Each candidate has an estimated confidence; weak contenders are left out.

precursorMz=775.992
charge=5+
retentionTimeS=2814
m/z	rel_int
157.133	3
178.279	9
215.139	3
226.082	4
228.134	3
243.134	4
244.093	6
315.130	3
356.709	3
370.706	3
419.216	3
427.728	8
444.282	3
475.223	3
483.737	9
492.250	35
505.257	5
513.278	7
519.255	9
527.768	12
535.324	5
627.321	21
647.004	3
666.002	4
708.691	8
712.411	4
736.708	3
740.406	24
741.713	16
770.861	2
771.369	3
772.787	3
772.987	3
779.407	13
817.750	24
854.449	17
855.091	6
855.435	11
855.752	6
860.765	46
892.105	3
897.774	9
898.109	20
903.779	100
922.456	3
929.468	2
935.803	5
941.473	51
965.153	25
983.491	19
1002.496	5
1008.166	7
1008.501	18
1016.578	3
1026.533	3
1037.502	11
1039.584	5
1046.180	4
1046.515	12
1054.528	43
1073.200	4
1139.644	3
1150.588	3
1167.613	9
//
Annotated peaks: 903.779 y22^3+, 941.473 y23^3+, 860.765 y21^3+, 1054.528 b9, 492.250 b8^2+, 965.153 y24^3+, 740.406 b6, 817.750 y20^3+, 627.321 b5, 983.491 b8, 1008.501 y25^3+ isotope, 854.449 b7, 741.713 y18^3+, 779.407 b20^3+, 527.768 b9^2+, 1046.515 y26^3+ isotope, 1037.502 b9-NH3, 483.737 b8-NH3^2+, 519.255 b9-NH3^2+, 1167.613 b10, 708.691 y17^3+, 427.728 b7^2+, 513.278 b4, 1008.166 y25^3+, 244.093 int EN, 712.411 a6, 1046.180 y26^3+, 243.134 int LE, 666.002 y16^3+, 226.082 int EN-H2O, 228.134 int NL, 215.139 int LE-CO, 419.216 b7-NH3^2+, 1026.533 a9, 370.706 b6^2+, 771.369 b13^2+ isotope, 315.130 int NEA, 1150.588 b10-NH3, 770.861 b13^2+
Match: NRLENLNEAIEEDIVQSVLRPTNC[Carbamidomethyl]RTYC[Carbamidomethyl]RANK - 90%
Elemental formula: C160H267N53O55S2 | Species: Homo sapiens | Order not fixed by the main ion series: N1-E4, S17-R20, P21-K32

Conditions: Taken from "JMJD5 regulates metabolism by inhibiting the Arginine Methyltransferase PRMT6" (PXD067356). Organisms in this study: Homo sapiens and Mus musculus. Recorded for this sample: genotype: JMJD5 wild type. The protease here was trypsin. Tandem mass spectra were obtained on Orbitrap Fusion Lumos by means of HCD fragmentation.